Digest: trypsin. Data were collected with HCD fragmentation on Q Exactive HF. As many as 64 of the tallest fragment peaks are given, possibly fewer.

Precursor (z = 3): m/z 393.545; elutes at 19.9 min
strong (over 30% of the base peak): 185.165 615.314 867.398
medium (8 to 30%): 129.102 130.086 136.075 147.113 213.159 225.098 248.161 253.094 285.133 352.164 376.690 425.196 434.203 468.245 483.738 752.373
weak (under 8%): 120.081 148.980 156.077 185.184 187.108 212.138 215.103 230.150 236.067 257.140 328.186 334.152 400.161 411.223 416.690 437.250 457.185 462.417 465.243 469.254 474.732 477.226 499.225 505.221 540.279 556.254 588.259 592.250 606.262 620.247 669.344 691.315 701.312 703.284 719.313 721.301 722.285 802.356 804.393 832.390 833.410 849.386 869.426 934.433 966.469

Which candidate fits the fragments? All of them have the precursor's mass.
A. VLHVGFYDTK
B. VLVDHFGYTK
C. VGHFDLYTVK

Answer: B (VLVDHFGYTK). The b and y ion matches total 6 for A, 13 for B and 5 for C.

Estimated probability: 0.99
Fragment assignments: 147.113 (y1) | 248.161 (y2) | 411.223 (y3) | 468.245 (y4) | 615.314 (y5) | 752.373 (y6) | 376.690 (y6^2+) | 867.398 (y7) | 434.203 (y7^2+) | 966.469 (y8) | 483.738 (y8^2+) | 540.279 (y9^2+) | 213.159 (b2) | 129.102 (y1-H2O) | 130.086 (y1-NH3) | 230.150 (y2-H2O) | 849.386 (y7-H2O) | 425.196 (y7-H2O^2+) | 474.732 (y8-H2O^2+) | 185.165 (a2) | 187.108 (internal VD-CO) | 215.103 (internal VD) | 225.098 (internal DH-CO) | 253.094 (internal DH) | 257.140 (internal HF-CO) | 285.133 (internal HF) | 328.186 (internal LVD) | 352.164 (internal VDH) | 400.161 (internal DHF) | 457.185 (internal DHFG) | 465.243 (internal LVDH) | 505.221 (internal HFGY) | 120.081 (imm. F) | 136.075 (imm. Y)